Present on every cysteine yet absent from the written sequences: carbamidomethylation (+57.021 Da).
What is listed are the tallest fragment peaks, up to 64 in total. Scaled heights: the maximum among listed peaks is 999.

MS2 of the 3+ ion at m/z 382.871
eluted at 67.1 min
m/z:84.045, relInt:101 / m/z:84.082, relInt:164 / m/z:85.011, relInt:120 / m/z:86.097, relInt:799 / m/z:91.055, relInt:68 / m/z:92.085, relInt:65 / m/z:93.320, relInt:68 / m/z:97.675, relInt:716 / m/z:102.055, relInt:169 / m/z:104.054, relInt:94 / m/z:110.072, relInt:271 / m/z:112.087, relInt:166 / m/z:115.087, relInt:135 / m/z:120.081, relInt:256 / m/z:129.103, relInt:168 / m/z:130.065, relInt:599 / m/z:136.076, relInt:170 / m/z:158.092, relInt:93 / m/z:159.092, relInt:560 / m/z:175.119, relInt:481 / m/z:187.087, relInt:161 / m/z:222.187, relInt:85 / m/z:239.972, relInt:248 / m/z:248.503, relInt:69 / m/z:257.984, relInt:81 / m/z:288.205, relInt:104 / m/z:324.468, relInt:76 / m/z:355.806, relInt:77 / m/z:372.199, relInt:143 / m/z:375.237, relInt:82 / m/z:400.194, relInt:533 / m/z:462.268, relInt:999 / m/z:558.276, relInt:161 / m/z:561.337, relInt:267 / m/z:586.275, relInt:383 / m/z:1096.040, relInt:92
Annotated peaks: 175.119 = y1, 288.205 = y2, 375.237 = y3, 462.268 = y4, 561.337 = y5, 400.194 = b3, 586.275 = b4, 158.092 = y1-NH3, 372.199 = a3, 558.276 = a4, 84.045 = immonium E-H2O, 86.097 = immonium L/I, 102.055 = immonium E, 112.087 = immonium R-NH3, 159.092 = immonium W
Rank 1: RNEWVSSLR, very high, 99%
Modified residues: none | Share of listed intensity explained: 57% | Species: Leishmania tarentolae | Order not shown by the fragments: R1-E3

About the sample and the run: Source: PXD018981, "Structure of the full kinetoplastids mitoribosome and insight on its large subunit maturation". The study covers Leishmania tarentolae and Trypanosoma cruzi cruzi. The peptides result from digestion with trypsin. Spectra from Q Exactive, fragmentation method HCD.